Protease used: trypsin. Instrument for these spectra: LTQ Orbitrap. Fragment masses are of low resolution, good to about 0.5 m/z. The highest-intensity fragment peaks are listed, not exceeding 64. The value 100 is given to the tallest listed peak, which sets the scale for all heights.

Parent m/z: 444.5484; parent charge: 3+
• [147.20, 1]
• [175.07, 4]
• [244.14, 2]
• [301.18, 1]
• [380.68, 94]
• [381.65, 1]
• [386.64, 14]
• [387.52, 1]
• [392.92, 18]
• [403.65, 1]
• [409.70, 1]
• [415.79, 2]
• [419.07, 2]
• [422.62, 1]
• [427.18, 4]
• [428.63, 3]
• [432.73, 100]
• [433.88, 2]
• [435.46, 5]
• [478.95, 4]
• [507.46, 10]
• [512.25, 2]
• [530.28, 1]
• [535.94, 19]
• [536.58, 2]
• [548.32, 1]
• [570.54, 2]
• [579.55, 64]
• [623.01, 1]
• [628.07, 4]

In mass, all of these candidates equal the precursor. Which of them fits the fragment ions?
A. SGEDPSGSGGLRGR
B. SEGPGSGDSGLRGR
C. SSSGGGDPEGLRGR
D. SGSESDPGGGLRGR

Best fit: C
Ion matches (b and y): 4 for A, 6 for B, 9 for C and 3 for D.

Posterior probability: 99%
Identified fragments: {"380.68": "y12-H2O 3+", "386.64": "y12 3+", "392.92": "y7 2+", "478.95": "y9 2+", "507.46": "y10 2+", "535.94": "y11 2+", "579.55": "y12 2+ or b13 2+"}